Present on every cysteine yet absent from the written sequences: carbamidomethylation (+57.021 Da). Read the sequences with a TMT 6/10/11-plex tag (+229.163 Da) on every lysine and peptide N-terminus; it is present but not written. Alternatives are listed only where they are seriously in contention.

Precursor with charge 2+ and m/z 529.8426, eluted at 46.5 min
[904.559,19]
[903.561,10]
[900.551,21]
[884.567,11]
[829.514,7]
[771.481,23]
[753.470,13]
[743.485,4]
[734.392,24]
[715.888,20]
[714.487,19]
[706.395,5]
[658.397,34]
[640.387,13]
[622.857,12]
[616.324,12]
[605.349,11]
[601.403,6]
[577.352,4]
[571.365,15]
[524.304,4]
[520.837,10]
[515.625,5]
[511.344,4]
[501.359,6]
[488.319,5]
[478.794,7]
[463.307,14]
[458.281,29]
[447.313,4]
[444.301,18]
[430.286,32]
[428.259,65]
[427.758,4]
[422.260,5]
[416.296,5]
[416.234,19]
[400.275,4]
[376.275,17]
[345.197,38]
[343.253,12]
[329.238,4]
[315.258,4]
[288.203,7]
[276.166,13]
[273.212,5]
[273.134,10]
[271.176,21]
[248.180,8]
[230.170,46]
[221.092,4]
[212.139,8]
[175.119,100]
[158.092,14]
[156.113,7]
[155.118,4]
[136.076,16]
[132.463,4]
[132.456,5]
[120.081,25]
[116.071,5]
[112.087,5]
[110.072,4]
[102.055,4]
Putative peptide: DILSLLR
Conf.: 0.60
Other possibilities: DLISILR (0.35)
These differ only by I and L, which have the same mass.
Precursor neutral mass: 1057.671 Da
Peak identities for the first candidate: Imm-R-NH3 (112.09); y1-NH3 (158.09); y1 (175.12); tag ion (230.17); y2-NH3 (271.18); y2 (288.20); b1 (345.20); a2 (430.29); b2 (458.28); y4 (488.32); p-H2O 2+ (520.84); b3 (571.37); y5 (601.40); b4-H2O (640.39); b4 (658.40); y6 (714.49); a5 (743.49); b5-H2O (753.47); b5 (771.48); b6 (884.57)

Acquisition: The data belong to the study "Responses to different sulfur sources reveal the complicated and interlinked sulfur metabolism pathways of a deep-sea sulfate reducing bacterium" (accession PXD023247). Species of origin: Oceanidesulfovibrio marinus. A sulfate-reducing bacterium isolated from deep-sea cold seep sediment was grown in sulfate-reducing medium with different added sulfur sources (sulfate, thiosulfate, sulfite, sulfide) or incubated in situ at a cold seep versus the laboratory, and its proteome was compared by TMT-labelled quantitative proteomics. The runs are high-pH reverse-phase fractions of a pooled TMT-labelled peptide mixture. Conditions of this sample: run type: fraction series; strain: CS1; material: cells. Enzyme used for proteolysis: trypsin. Instrument: Q Exactive Plus, HCD.